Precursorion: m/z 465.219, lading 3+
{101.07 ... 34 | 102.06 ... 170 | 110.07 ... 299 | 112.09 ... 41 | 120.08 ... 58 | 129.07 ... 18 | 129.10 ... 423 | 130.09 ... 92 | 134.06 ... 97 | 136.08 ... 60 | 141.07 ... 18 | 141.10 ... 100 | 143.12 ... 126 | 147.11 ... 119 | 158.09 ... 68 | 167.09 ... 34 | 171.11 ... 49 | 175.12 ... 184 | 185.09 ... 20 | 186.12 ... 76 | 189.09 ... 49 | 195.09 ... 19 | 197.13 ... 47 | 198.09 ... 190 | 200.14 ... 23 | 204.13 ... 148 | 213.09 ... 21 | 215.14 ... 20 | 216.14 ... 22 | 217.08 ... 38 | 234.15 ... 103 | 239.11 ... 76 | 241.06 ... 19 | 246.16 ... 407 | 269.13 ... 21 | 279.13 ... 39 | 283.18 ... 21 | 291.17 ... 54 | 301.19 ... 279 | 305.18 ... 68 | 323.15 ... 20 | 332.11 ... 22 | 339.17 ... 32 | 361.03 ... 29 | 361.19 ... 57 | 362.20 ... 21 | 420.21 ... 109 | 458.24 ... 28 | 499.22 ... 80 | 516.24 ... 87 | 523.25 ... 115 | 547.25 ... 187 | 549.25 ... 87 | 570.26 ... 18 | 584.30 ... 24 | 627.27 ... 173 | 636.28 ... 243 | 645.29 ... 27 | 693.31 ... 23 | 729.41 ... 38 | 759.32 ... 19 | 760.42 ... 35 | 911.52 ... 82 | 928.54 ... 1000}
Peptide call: [+57.0215]-ESKDQLSEDASK - 30% or ESKD[+57.0215]QLSEDASK - 20% or ESK[+57.0215]DQLSEDASK - 20% or another sequence or form - 30%
Localization is not certain.
Neutral mass: 1392.635 Da
Peaks accounted for for the first candidate:
mz,ion
147.11,y1+
234.15,y2+
305.18,y3+
420.21,y4+
549.25,y5+
636.28,y6+
645.29,b5+
323.15,b5++
129.10,y1-H2O+
130.09,y1-NH3+
216.14,y2-H2O+
499.22,b4-H2O+
627.27,b5-H2O+
101.07,imm(Q)
102.06,imm(E)

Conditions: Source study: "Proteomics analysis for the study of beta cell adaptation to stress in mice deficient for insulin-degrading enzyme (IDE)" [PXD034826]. Sample organism: Mus musculus. Recorded for this sample: strain: NOD; material: pancreatic islets. Enzymatic digestion was performed using trypsin. The mass spectrometer was timsTOF. These are deconvoluted peaks, so an ion of higher charge, the precursor included, can appear at its 1+ m/z.